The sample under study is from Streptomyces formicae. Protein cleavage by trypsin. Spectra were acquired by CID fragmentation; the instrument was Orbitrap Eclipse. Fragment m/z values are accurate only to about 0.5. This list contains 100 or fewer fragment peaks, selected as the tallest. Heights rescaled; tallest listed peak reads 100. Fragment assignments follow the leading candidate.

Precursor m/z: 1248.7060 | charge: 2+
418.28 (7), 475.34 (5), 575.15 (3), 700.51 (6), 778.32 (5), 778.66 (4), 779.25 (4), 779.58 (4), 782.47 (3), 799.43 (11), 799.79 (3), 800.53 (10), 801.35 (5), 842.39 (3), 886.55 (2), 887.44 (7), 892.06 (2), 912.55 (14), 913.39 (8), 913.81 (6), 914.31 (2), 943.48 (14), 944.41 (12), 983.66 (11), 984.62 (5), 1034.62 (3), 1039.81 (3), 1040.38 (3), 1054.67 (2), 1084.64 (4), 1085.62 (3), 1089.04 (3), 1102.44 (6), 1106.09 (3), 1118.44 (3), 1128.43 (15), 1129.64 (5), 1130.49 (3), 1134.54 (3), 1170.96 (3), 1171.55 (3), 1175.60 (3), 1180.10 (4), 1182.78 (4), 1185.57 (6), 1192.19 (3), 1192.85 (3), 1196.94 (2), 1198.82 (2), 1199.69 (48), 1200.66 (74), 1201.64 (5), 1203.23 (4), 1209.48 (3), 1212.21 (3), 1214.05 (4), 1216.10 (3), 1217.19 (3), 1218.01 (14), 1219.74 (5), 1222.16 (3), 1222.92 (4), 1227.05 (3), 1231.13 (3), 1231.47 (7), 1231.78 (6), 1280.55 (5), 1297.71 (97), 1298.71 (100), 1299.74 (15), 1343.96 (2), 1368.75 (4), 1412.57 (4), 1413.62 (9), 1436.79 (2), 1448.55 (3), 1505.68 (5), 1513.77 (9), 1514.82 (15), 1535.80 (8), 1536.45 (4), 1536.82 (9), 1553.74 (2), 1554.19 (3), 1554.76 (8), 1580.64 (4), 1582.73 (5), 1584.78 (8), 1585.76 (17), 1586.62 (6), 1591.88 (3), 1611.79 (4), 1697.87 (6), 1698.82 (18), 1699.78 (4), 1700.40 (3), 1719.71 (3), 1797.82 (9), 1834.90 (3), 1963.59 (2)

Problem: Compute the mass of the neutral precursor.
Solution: Using (m/z − 1.00728) × 2, the mass is 2495.397 Da.

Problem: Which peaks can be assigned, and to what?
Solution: 886.55 is y8, 943.48 is y9, 1200.66 is y12, 1297.71 is y13, 1513.77 is y15, 1584.78 is y16, 1697.87 is y17, 418.28 is b1, 475.34 is b2, 700.51 is b5, 799.43 is b6, 912.55 is b7, 983.66 is b8, 1084.64 is b9, 1199.69 is b10, 1436.79 is b13-H2O, 1535.80 is b14-H2O, 1536.82 is b14-NH3, 913.39 is b7 13C, 984.62 is b8 13C, 1085.62 is b9 13C, 1201.64 is y12 13C, 1298.71 is y13 13C

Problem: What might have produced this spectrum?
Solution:
1) [TMTpro]-LGPGAVLATDPASVGPLTIETGR | very strong, 99%